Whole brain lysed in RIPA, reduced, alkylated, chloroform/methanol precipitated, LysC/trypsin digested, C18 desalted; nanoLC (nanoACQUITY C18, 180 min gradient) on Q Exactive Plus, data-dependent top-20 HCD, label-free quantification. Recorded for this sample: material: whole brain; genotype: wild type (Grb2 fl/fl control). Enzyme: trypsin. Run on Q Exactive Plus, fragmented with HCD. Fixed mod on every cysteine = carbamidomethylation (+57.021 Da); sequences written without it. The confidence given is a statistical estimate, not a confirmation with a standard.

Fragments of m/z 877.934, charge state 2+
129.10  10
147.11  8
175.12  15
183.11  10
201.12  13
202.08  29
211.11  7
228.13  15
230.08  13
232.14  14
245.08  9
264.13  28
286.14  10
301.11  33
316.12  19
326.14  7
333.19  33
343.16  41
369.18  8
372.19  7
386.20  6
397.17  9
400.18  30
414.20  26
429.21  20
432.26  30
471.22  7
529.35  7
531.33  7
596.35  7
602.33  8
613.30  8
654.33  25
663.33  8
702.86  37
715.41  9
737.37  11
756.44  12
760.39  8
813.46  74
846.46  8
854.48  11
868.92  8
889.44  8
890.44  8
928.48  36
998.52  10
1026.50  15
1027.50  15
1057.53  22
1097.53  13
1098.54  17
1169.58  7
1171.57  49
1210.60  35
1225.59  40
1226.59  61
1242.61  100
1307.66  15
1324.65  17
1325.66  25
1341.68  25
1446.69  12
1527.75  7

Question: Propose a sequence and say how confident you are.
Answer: INDAVANEDGPQVVTGR
Certainty: 0.99
Next best: none

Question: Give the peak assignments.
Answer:
y1	175.12
y2	232.14
y3	333.19
y4	432.26
y5	531.33
y7	756.44
y8	813.46
y9	928.48
y10	1057.53
y11	1171.57
y12	1242.61
y13	1341.68
y15	1527.75
b2	228.13
b3	343.16
b4	414.20
y13-NH3	1324.65
b2-NH3	211.11
b3-NH3	326.14
b4-NH3	397.17
a4	386.20
internal-VT-H2O	183.11
internal-VT	201.12
internal-ND-CO	202.08
internal-ND	230.08
internal-ED	245.08
internal-DAV	286.14
internal-NDA	301.11
internal-NDAV	400.18
y13-NH3 M+1	1325.66

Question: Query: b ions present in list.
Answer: b2, b3 and b4.

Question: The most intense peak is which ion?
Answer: That peak, m/z 1242.61, is y12: the last 12 residues (ANEDGPQVVTGR), charge 1+.